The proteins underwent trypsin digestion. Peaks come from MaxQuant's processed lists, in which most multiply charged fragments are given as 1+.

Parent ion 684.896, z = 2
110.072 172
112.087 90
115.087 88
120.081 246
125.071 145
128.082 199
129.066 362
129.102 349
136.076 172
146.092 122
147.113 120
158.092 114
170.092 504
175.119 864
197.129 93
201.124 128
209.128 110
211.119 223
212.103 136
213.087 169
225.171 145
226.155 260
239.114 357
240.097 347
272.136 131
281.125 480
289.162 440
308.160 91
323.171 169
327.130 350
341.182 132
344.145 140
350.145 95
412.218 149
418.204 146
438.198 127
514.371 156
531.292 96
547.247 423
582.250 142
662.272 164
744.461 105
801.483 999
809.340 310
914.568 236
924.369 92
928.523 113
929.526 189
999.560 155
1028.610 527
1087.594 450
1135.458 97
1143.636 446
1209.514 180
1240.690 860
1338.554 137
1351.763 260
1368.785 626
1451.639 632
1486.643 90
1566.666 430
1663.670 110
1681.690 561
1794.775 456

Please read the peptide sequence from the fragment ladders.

The precursor ion (m/z 684.896, charge 2+) has a neutral mass of 1367.777 Da.

Starting from water plus a proton (19.018), the y series reads from the C-terminus:
y1 175.119: +156.101 = R
y(n) 514.371: +339.252 = a stretch of undetermined residues
y(n) 744.461: +230.090 = possibly E + T, or M + V
y(n) 801.483: +57.022 = G
y(n) 914.568: +113.085 = L/I
y(n) 1028.610: +114.042 = N
y(n) 1143.636: +115.026 = D
y(n) 1240.690: +97.054 = P
Mass difference, last y ion to MH+: 128.09 = K

b series read N-terminus first; origin at a proton (1.007):
b2 226.155: +225.148 = possibly K + P
b3 341.182: +115.027 = D

Combined: KPDNLG[230.090 Da][339.252 Da]R. These steps give only the mass of each gap. Mass does not tell L from I, so L stands for either.

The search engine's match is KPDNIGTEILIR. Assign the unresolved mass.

230.090 = TE (calculated 230.090)
339.252 = ILI (calculated 339.252)
The peptide's calculated mass is 1367.777 Da.

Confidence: almost certain, 99%
Ions assigned: 112.087: immonium R-NH3, 158.092: y1-NH3, 175.119: y1, 209.128: b2-NH3, 226.155: b2, 323.171: b3-H2O, 327.130: internal PDN, 341.182: b3, 438.198: b4-NH3, 514.371: y4, 744.461: y6, 801.483: y7, 914.568: y8, 1028.610: y9, 1143.636: y10, 1240.690: y11, 1368.785: p